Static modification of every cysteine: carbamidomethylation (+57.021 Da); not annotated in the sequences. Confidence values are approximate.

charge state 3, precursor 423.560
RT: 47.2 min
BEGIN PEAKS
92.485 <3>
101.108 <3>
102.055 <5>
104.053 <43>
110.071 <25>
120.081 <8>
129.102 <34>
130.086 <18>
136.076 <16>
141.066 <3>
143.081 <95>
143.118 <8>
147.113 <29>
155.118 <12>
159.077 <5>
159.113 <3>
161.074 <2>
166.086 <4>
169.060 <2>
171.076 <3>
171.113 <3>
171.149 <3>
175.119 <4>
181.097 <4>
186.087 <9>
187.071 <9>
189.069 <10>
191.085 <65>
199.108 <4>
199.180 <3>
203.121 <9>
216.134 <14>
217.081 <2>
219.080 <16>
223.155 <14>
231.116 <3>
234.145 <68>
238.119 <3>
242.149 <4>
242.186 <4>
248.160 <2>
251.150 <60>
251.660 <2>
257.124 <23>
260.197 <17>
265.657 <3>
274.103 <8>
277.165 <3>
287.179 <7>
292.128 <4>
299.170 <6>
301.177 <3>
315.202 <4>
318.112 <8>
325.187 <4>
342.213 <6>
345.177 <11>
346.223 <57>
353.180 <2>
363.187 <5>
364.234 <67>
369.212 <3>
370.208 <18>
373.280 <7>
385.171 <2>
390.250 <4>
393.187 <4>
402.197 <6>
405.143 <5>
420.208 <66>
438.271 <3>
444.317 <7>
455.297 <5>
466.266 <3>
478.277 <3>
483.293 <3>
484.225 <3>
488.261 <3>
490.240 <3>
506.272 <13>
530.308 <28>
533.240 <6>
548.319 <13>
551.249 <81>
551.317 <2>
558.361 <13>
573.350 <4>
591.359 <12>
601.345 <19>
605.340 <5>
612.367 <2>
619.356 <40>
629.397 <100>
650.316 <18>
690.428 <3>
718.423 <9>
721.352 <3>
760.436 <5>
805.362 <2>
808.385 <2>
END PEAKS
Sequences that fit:
- HLLPSAVMGESK, probability 99%
Modifications: none; Bonds covered: 10 of 11; Protein: 14-3-3 protein epsilon (ywhae1, A0A8P4GQE6); Location: 107-118; Protein's organism: Dicentrarchus labrax; Neutral mass: 1267.658 Da; Order not shown by the fragments: H1-L2
Peak labels: y5 at 551.25; y2 at 234.15; b3 at 364.23; y4 at 420.21; b2 at 251.15; b3-H2O at 346.22; immonium M at 104.05; b6 at 619.36; y1-H2O at 129.10; y1 at 147.11; b5-H2O at 530.31; immonium H at 110.07; b6-H2O at 601.35; y6 at 650.32; y1-NH3 at 130.09; a2 at 223.16; y2-H2O at 216.13; b5 at 548.32; a6 at 591.36; y3-H2O at 345.18; MG internal at 189.07; GE internal at 187.07; b7 at 718.42; VM-CO internal at 203.12; GES internal at 274.10; MGE internal at 318.11; AV-CO internal at 143.12; y5-H2O at 533.24; y4-H2O at 402.20; immonium E at 102.06; MGES internal at 405.14; SA internal at 159.08; y3 at 363.19; LPSA internal at 369.21; VM internal at 231.12; b5-H2O++ at 265.66; b6-H2O++ at 301.18; AV internal at 171.11; a7 at 690.43; immonium K at 101.11; SA-H2O internal at 141.07; y7 at 721.35; MG-CO internal at 161.07; ES internal at 217.08; GE-H2O internal at 169.06; y8 at 808.39
Apparently also in the isolation window: SMANALLK (2+, m/z 424.24): b2 at 219.08; y2 at 260.20; y3 at 373.28; y4 at 444.32; y5 at 558.36; y6 at 629.40; y7 at 760.44

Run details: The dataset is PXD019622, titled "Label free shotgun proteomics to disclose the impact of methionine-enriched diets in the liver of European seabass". The sample was obtained from Dicentrarchus labrax. Digested with trypsin. Instrument: Q Exactive.